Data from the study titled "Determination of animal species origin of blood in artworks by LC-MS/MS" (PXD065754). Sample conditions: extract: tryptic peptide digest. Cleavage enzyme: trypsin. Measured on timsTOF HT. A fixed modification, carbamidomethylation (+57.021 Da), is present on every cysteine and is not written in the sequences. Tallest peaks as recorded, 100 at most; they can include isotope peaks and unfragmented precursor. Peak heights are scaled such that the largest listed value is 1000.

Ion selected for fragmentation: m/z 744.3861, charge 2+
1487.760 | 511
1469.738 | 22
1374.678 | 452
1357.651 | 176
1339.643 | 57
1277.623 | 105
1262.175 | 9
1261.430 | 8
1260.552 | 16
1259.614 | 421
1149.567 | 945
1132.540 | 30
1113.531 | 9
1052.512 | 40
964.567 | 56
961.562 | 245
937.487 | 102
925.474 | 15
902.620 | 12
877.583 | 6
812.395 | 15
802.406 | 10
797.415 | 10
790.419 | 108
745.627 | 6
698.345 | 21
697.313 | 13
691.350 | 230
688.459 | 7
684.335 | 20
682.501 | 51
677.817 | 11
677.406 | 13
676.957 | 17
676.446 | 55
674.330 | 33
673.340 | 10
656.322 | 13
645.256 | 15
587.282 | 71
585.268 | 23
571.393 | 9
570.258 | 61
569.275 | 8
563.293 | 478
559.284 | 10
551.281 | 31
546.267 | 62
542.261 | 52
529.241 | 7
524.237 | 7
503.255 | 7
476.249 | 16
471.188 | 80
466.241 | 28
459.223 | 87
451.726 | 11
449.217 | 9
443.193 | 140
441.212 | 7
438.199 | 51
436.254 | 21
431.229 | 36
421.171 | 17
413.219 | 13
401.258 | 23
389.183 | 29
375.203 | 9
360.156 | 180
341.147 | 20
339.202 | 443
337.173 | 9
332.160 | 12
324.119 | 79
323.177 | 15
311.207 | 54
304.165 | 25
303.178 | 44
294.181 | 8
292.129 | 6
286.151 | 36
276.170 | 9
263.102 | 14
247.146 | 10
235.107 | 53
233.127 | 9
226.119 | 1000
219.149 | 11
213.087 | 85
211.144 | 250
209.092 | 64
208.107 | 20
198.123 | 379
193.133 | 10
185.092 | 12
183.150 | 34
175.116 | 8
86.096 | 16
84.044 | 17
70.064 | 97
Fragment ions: 70.064 is P immonium; 84.044 is Q-NH3 immonium; 86.096 is L/I immonium; 175.116 is y1; 183.150 is a2; 185.092 is int PD-CO; 193.133 is b2-H2O; 198.123 is int PQ-CO; 211.144 is b2; 213.087 is int PD; 219.149 is int FV-CO; 226.119 is int PQ; 235.107 is int DF-CO; 247.146 is int FV; 263.102 is int DF; 286.151 is y2-NH3; 292.129 is int YQ; 303.178 is y2; 311.207 is a3; 339.202 is b3; 341.147 is int QPD; 360.156 is int PDF; 375.203 is int FVQ; 389.183 is int QPY; 436.254 is b4; 438.199 is int PQPD; 449.217 is y3-NH3; 459.223 is int PDFV; 466.241 is y3; 546.267 is y4-NH3; 551.281 is b5; 563.293 is y4; 585.268 is int PQPDF; 587.282 is int PDFVQ; 674.330 is y5-NH3; 684.335 is int PQPDFV; 691.350 is y5; 698.345 is b6; 790.419 is y6; 797.415 is b7; 925.474 is b8; 937.487 is y7; 1052.512 is y8; 1132.540 is y9-NH3; 1149.567 is y9; 1259.614 is y10-H2O; 1277.623 is y10; 1357.651 is y11-NH3; 1374.678 is y11; 1487.760 is precursor
Match: IPQPDFVQPYQR - 99%
Modified residues: none; Chemical formula: C69H102N18O19; Intensity explained: 83%; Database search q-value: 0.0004; Organism: Anser cygnoides